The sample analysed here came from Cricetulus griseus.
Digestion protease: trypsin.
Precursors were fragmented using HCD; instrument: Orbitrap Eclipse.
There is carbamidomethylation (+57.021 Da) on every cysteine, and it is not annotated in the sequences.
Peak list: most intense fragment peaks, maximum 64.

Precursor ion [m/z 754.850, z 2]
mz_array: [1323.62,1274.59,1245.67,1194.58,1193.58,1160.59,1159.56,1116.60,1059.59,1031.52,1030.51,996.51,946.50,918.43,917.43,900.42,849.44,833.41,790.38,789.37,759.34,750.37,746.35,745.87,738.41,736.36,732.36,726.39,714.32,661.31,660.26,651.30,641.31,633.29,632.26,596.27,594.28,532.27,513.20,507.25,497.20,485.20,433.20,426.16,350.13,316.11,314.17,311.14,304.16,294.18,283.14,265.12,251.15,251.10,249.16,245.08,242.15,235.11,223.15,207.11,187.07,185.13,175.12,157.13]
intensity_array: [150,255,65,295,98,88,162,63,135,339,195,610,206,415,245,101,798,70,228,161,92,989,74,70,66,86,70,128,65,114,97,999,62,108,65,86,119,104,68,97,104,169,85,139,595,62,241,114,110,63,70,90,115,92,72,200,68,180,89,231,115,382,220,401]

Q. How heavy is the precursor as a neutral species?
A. The calculation (m/z − 1.00728) × 2 returns 1507.685 Da.

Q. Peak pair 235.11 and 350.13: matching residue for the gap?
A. The residue mass of aspartate (D) is 115.03, which matches the gap of 115.02.

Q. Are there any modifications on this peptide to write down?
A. No, none.

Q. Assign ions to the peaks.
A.
651.30	y7
750.37	y8
849.44	y9
996.51	y10
350.13	b3
1274.59	y12
207.11	a2
175.12	y1
235.11	b2
485.20	a4
1159.56	y11
594.28	y6
187.07	int. AD
311.14	int. YF
633.29	y7-H2O
497.20	int. ADYF
660.26	b5
507.25	y5
759.34	b6
433.20	y4-NH3
746.35	p-NH3++
283.14	int. YF-CO
732.36	y8-H2O
513.20	b4

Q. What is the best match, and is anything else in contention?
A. YADYFVVGSGTSSR
Probability correct: 0.99
Alternative assignments: none found